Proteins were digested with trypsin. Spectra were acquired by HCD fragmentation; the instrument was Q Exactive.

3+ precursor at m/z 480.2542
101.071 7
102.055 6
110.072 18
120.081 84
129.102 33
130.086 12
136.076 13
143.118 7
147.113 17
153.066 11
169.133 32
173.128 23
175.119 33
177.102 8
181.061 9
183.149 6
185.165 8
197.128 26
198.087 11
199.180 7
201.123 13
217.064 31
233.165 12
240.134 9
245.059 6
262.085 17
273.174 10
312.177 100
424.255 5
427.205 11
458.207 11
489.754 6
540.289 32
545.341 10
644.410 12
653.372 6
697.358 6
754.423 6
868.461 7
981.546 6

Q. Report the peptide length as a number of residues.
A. 12 residues long.

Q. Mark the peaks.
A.
175.119 → y1
312.177 → y2
427.205 → y3
540.289 → y4
653.372 → y5
754.423 → y6
868.461 → y7
981.546 → y8
262.085 → b2
458.207 → b4
198.087 → b2-CH4SO
245.059 → b2-NH3
424.255 → internal NPVI
110.072 → H immonium

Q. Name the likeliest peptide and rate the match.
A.
1. M[+15.9949]NPVINTILDHR - 99%

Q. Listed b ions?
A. b2 and b4.

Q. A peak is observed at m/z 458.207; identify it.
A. The ion observed at m/z 458.207 is b4. It represents the first 4 residues (MNPV), charge 1+.